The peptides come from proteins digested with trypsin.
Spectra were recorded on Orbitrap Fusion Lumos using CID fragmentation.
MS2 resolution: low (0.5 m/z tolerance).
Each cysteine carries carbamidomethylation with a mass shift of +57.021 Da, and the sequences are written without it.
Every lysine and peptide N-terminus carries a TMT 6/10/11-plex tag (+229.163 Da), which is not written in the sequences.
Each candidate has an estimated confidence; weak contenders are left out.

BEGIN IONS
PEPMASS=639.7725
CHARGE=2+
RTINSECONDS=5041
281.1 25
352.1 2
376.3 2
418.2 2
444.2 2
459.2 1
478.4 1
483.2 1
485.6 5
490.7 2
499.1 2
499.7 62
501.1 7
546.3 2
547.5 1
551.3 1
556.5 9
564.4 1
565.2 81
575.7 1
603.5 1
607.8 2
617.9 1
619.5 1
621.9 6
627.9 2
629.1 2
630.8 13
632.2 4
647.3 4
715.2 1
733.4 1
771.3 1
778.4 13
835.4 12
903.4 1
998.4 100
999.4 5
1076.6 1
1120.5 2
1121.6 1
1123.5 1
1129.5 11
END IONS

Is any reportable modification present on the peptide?
No, there is none to report.

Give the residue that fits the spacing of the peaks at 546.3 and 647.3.
The spacing of 101.0 matches threonine (T), whose residue mass is 101.0.

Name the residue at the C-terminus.
It is methionine (M).

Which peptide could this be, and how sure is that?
{"DNSTMGYMM": "99%"}

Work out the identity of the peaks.
281.1 y2; 501.1 y4; 546.3 b3; 630.8 p-H2O 2+; 632.2 y5; 647.3 b4; 778.4 b5; 835.4 b6; 998.4 b7; 999.4 b7 13C; 1129.5 b8

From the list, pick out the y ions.
y2, y4 and y5.

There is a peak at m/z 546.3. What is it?
Peak m/z 546.3 -> b3: the first 3 residues (DNS), charge 1+.